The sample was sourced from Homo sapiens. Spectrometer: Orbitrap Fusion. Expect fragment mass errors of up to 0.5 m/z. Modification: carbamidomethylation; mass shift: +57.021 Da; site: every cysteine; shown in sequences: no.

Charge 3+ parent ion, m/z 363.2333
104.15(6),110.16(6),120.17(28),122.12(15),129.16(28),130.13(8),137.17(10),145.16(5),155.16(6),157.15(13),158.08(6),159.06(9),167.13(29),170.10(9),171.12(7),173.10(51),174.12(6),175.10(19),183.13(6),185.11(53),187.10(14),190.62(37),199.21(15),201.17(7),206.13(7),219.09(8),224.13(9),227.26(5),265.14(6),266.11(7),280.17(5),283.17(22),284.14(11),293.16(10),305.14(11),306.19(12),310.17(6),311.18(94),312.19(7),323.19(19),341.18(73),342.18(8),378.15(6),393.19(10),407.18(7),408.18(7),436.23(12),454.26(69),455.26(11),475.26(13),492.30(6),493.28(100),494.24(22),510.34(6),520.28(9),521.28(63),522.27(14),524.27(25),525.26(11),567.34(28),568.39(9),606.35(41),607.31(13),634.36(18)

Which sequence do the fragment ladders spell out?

Taking the precursor at m/z 363.2333 with its charge of 3+, we get a neutral mass of 1086.678 Da.

y ions in order from the C-terminus, measured from water plus a proton (19.018):
y? 185.11: +166.09 = residues not identified by this step
y? 341.18: +156.07 = a gap that fits R, or G + V (order open)
y? 454.26: +113.08 = L/I
y? 567.34: +113.08 = L/I
Last y ion to whole peptide (MH+): 520.35 = residues not identified by this step

Take a proton (1.007) as the start and read the b series from the N-terminus:
b? 224.13: +223.12 = residues not identified by this step
b? 311.18: +87.05 = S
b? 408.18: +97.00 = P
b? 521.28: +113.10 = L/I
b? 634.36: +113.08 = L/I

These singly charged ions give only part of the sequence: (223.12 Da)SPLLL(156.07 Da)(166.09 Da). Each L may be isoleucine.

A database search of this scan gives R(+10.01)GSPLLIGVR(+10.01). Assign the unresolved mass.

R(+10.01)G accounts for the 223.12 gap (calc. 223.131).
GV accounts for the 156.07 gap (calc. 156.090).
R(+10.01) accounts for the 166.09 gap (calc. 166.109).
Its calculated mass is 1086.678 Da, and the precursor gives 1086.678.

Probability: 99%
Marked peaks: [(185.11, "y1"), (341.18, "y3"), (454.26, "y4"), (567.34, "y5"), (224.13, "b2"), (311.18, "b3"), (408.18, "b4"), (521.28, "b5"), (634.36, "b6"), (167.13, "y1-H2O"), (323.19, "y3-H2O"), (436.23, "y4-H2O"), (206.13, "b2-H2O"), (293.16, "b3-H2O"), (283.17, "a3"), (455.26, "y4 isotope"), (522.27, "b5 isotope"), (568.39, "y5 isotope")]